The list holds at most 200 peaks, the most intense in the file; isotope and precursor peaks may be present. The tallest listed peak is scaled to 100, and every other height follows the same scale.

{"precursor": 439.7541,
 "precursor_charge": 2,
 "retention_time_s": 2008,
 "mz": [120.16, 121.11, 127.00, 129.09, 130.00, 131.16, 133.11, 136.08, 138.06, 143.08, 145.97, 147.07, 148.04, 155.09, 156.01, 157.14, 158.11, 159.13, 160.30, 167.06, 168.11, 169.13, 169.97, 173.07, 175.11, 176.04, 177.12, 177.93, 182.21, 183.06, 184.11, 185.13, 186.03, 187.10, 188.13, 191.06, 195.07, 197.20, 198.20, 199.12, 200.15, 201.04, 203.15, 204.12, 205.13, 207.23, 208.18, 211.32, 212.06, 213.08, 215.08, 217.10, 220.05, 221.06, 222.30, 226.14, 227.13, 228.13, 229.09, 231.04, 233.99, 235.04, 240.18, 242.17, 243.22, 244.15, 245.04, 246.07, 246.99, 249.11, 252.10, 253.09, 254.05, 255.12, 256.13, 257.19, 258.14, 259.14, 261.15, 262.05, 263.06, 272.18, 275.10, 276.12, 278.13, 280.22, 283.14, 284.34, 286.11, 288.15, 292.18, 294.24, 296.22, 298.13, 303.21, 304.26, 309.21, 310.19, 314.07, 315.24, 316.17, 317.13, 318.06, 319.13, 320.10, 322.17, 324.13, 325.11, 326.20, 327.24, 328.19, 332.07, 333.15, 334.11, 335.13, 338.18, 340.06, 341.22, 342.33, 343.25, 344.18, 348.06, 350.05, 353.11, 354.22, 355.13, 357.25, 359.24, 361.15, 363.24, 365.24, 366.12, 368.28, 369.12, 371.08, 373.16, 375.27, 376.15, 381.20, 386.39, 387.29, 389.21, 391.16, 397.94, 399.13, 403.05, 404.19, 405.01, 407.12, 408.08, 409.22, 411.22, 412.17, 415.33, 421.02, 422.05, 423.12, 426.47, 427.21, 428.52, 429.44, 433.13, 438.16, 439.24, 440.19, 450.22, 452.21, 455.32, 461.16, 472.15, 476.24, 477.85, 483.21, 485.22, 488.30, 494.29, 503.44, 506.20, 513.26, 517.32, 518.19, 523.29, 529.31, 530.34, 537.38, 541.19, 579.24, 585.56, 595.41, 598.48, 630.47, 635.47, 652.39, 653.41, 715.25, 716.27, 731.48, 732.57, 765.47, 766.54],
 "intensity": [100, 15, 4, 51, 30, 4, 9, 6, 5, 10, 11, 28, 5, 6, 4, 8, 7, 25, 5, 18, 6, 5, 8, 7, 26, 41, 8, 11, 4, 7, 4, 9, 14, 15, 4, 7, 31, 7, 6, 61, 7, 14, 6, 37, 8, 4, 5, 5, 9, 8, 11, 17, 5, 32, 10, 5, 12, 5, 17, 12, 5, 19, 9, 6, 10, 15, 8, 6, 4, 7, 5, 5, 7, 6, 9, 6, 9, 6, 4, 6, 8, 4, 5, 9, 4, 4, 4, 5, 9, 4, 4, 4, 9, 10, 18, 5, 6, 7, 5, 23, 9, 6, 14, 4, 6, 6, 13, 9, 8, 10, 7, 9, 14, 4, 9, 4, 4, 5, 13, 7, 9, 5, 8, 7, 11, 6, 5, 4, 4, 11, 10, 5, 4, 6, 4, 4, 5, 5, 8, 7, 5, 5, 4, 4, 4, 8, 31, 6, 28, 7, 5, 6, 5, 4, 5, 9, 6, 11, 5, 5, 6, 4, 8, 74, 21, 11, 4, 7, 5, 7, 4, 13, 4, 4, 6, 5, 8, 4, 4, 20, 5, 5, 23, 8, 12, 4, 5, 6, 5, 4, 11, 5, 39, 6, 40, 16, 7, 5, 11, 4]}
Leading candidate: LIDSFGVK, probability 0.95
Modified residues: none | Precursor error: +3.1 ppm | Share of listed intensity explained: 18% | Cleavages seen: 6 of 7 | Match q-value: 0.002 | Neutral mass: 877.494 Da | Residues whose order the peaks leave open: G6-V7
Explained peaks:
mz,ion
120.16,imm(F)
129.09,y1-H2O
147.07,y1
199.12,a2
227.13,b2
303.21,y3
324.13,b3-H2O
342.33,b3
450.22,y4
537.38,y5
652.39,y6
653.41,y6 iso1
765.47,y7
766.54,y7 iso1

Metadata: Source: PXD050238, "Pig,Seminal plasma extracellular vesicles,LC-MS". Source species: Sus scrofa domesticus. Conditions of this sample: strain: Yorkshire; material: seminal plasma extracellular vesicles; extract: ultracentrifugation-isolated vesicles, urea lysis, FASP trypsin digest. The enzyme used for digestion was trypsin. Fragment spectra were generated by HCD and measured on Orbitrap Fusion. Fragments were measured at unit resolution, so match them within 0.5 m/z.